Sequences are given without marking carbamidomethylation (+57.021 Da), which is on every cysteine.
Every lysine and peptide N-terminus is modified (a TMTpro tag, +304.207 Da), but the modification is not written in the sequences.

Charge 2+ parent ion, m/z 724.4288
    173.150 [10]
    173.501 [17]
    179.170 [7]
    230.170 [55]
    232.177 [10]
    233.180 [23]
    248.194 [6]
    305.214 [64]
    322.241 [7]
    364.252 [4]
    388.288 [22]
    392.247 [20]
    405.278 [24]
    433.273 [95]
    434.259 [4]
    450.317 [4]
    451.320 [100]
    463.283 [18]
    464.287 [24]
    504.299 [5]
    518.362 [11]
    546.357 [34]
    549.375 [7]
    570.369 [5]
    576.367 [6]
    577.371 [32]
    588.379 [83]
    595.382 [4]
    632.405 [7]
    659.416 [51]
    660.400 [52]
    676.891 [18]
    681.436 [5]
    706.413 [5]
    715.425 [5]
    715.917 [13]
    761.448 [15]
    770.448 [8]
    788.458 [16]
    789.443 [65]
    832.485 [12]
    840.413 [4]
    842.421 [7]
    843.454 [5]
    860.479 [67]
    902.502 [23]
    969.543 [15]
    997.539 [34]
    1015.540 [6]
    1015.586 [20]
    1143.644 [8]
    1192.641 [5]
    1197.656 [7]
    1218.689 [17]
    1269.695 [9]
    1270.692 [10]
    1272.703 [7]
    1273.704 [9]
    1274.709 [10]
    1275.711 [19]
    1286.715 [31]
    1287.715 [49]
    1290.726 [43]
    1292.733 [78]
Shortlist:
1) QLNEAHK 98%
Chemical formula: C51[13C]14H108N14[15N]4O18
Calculated monoisotopic mass: 1446.8440 Da
Precursor mass error: -0.7 ppm
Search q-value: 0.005
Measured neutral mass: 1446.843 Da
Fragment ions:
- y1, 451.320
- y2, 588.379
- y3, 659.416
- y4, 788.458
- y5, 902.502
- y6, 1015.586
- b1, 433.273
- b2, 546.357
- b3, 660.400
- b4, 789.443
- b5, 860.479
- b6, 997.539
- y2-H2O, 570.369
- y4-H2O, 770.448
- b5-NH3, 843.454
- a1, 405.278
- a2, 518.362
- a3, 632.405
- a4, 761.448
- a5, 832.485
- a6, 969.543
- precursor-H2O^2, 715.425
- precursor-NH3^2, 715.917
- tag ion, 305.214

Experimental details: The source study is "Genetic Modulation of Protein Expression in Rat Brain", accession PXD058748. Sampled organism(s): Rattus norvegicus. Sample details: material: whole brain. Protease used: trypsin. How were the spectra acquired? On Orbitrap Fusion, using HCD.